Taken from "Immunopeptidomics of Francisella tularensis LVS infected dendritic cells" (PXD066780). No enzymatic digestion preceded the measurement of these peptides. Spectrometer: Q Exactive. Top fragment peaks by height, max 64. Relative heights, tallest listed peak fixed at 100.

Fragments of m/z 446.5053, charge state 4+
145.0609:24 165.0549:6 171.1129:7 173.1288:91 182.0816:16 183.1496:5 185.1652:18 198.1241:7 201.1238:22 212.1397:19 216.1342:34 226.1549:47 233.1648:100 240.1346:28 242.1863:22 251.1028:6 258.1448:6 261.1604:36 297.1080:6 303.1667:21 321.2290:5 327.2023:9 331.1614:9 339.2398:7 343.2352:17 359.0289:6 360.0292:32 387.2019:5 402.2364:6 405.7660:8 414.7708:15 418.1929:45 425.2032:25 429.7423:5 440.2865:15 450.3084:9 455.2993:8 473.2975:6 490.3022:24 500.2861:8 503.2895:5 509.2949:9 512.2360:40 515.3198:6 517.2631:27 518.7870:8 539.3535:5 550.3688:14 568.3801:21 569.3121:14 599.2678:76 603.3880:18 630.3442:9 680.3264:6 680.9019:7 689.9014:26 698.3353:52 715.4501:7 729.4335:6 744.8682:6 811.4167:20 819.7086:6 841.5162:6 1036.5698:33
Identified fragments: 182.08 y1 +Y; 297.11 y2 +D; 425.20 y3 +K; 512.24 y4 +S; 599.27 y5 +S; 698.34 y6 +V; 811.42 y7 +I; 1036.57 y9 +PK; 518.79 y9++; 569.31 y10++ +T; 689.90 y12++ +LK; 509.29 y13+++ +F; 145.06 b2 +GS; 258.14 b3 +L; 680.33 y6-H2O; 680.90 y12-H2O++; 240.13 b3-H2O; 387.20 b4-H2O; 500.29 b5-H2O; 729.43 b7-H2O; 303.17 int. SSK; 327.20 int. KTP; 331.16 int. SKD; 339.24 int. PKI; 343.24 int. LKT; 402.24 int. VSSK; 418.19 int. SSKD; 440.29 int. LKTP; 455.30 int. KTPK; 490.30 int. FLKT
Best candidate: GSLFLKTPKIVSSKDY (prob. 0.99)
PTMs: none | Monoisotopic mass: 1781.9927 Da | Error: -0.4 ppm | Matched intensity: 47% | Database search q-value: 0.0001 | Source protein: L-lactate dehydrogenase A chain (Ldha, P06151) | Protein positions: 68-83